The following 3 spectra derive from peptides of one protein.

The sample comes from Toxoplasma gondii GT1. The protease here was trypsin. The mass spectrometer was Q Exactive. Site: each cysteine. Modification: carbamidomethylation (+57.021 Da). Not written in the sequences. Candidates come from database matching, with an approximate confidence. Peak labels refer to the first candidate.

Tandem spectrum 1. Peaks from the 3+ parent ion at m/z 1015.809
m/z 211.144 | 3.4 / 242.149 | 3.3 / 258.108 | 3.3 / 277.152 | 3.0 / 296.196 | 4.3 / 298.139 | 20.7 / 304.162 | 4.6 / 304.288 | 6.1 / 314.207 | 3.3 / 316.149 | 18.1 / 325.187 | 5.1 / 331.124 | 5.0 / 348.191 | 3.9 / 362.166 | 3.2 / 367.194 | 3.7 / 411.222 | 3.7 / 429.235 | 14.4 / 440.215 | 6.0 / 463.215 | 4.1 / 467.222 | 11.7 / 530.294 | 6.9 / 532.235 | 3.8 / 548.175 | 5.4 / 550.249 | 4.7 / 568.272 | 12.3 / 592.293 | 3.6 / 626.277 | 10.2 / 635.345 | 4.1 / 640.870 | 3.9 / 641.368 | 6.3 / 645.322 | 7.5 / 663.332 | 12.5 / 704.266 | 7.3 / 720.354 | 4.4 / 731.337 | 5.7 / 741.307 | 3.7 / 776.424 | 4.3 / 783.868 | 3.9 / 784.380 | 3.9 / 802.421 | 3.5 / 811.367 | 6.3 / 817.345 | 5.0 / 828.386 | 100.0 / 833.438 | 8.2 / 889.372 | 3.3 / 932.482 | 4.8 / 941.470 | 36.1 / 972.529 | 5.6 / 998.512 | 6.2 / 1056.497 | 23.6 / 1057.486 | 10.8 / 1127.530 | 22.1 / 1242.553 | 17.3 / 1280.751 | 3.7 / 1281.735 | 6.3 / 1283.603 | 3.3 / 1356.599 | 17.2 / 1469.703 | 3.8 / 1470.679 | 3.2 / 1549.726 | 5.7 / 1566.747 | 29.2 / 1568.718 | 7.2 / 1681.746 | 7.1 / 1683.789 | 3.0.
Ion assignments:
  304.162 y2
  467.222 y3
  568.272 y4
  731.337 y5
  828.386 y6
  941.470 y7
  1056.497 y8
  1127.530 y9
  1242.553 y10
  1356.599 y11
  1469.703 y12
  1566.747 y13
  783.868 y13^2
  1681.746 y14
  316.149 b3
  429.235 b4
  592.293 b5
  663.332 b6
  776.424 b7
  833.438 b8
  811.367 y6-17
  1549.726 y13-17
  298.139 b3-18
  411.222 b4-18
  645.322 b6-18
  211.144 PL internal
  242.149 ALG internal
  277.152 IY internal
  296.196 SII-18 internal
  314.207 SII internal
  325.187 PLN internal
  331.124 SQD internal
  348.191 IYA internal
  440.215 DPLN internal
  626.277 PLNDAD internal
Call: DSIIYALGVGCSQDPLNDADLPYTYER
Probability: 99%

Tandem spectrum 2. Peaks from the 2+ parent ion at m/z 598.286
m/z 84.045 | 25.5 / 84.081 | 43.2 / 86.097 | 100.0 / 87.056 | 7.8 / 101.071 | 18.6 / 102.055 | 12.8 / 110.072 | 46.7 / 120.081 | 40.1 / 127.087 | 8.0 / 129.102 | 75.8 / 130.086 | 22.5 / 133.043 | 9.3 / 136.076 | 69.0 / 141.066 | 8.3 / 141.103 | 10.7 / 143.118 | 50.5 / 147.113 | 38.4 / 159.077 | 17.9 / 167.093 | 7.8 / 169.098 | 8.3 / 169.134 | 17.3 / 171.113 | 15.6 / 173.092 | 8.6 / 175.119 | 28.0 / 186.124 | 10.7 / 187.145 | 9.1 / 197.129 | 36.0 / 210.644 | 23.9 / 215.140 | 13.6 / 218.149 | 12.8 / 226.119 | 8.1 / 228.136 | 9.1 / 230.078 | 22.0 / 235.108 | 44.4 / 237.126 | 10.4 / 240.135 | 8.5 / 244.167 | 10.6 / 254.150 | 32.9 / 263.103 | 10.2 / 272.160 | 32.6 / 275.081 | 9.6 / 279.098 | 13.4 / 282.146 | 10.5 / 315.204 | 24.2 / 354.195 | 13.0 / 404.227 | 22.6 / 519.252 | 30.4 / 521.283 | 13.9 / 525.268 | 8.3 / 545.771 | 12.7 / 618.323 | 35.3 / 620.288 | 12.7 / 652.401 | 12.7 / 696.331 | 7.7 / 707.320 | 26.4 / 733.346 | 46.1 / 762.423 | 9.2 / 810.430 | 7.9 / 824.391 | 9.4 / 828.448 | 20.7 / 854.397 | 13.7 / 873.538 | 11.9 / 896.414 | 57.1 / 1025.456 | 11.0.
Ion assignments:
  147.113 y1
  218.149 y2
  620.288 y6
  707.320 y7
  854.397 y8
  1025.456 y10
  171.113 b2
  228.136 b3
  129.102 y1-18
  130.086 y1-17
  143.118 a2
  84.045 Imm-E-18
  84.081 Imm-K-17
  86.097 Imm-L/I
  87.056 Imm-N
  102.055 Imm-E
  120.081 Imm-F
Call: GLGNFSSAEDAK
Probability: 99%

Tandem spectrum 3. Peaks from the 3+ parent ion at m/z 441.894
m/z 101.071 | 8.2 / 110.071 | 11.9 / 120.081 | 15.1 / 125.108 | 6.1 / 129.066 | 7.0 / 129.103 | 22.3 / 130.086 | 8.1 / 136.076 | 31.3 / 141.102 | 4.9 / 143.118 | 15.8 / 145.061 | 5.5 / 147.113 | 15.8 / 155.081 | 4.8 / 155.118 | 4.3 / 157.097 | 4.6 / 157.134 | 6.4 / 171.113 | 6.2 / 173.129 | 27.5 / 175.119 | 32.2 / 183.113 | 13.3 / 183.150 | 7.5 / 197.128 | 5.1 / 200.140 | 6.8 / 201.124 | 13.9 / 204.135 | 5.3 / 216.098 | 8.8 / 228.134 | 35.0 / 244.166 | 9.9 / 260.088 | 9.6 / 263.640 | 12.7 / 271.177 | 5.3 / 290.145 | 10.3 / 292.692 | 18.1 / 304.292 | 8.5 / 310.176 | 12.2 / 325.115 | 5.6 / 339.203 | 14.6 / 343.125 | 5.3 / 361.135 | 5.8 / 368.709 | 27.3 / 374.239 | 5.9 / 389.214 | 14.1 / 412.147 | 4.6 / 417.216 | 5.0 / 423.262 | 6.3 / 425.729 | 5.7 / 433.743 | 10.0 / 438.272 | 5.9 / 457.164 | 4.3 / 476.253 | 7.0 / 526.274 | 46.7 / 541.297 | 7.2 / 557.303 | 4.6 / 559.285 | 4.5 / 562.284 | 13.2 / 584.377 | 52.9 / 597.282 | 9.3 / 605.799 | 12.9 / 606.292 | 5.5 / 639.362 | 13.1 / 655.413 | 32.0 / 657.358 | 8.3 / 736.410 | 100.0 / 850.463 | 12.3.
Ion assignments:
  175.119 y1
  290.145 y2
  389.214 y3
  526.274 y4
  263.640 y4^2
  639.362 y5
  736.410 y6
  368.709 y6^2
  850.463 y7
  425.729 y7^2
  476.253 y8^2
  562.284 y10^2
  605.799 y11^2
  201.124 b2
  417.216 y7-17^2
  597.282 y11-17^2
  183.113 b2-18
  173.129 a2
  145.061 SG internal
  216.098 TN internal
  260.088 SGD internal
  361.135 SGDT internal
  110.071 Imm-H
Call: LSGDTNPLHVDR
Probability: 99%
Probable co-eluting peptide: AGVAPLQVK/2 at m/z 441.77, with b2 129.066, y1 147.113, b3 228.134, y3 374.239, y5 584.377, y6 655.413

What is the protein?
MaoC family domain-containing protein (TGGT1_229140, S7V249).

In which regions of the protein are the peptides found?
DSIIYALGVGCSQDPLNDADLPYTYER (27-53), GLGNFSSAEDAK (156-167), LSGDTNPLHVDR (207-218).

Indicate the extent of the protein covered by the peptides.
Coverage 16% (51/324 residues).